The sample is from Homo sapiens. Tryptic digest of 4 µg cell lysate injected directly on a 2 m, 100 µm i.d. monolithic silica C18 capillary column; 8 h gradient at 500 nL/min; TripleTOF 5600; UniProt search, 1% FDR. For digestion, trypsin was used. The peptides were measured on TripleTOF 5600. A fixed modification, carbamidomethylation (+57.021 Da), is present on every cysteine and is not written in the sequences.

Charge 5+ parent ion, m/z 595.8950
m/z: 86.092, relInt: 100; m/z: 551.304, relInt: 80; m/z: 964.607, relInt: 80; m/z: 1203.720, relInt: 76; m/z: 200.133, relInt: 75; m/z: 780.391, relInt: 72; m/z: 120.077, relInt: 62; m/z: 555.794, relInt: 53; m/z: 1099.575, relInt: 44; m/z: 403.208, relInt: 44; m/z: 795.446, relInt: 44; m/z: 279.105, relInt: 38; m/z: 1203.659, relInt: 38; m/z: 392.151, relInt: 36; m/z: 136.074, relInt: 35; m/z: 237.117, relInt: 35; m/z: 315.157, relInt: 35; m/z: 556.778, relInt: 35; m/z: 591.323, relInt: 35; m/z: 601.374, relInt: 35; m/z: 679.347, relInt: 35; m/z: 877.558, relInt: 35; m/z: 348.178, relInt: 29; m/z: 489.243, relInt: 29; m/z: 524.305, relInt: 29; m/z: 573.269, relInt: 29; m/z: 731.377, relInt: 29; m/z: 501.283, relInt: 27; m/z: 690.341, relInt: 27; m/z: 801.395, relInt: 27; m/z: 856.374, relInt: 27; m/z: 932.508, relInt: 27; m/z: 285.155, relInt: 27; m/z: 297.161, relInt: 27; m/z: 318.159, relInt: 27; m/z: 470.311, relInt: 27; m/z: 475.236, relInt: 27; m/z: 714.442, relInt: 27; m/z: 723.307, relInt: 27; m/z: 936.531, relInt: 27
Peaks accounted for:
| m/z | ion |
|---|---|
| 403.208 | y3+ |
| 679.347 | y5+ |
| 780.391 | y6+ |
| 1099.575 | y9+ |
| 551.304 | b5+ |
| 555.794 | b10++ |
| 801.395 | y13-H2O++ |
| 136.074 | imm. Y |
Best candidate: RGLSHPFSIDVFEDYIYGVTYINNR
Estimated confidence: strong, 90%
Calculated monoisotopic mass: 2974.4614 Da
Intensity explained: 24%
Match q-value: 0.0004
Species: Homo sapiens
Observed mass: 2974.439 Da
Stretches of unproven order: R1-H5, P6-D10, V11-I16, Y17-V19, Y21-I22, N23-R25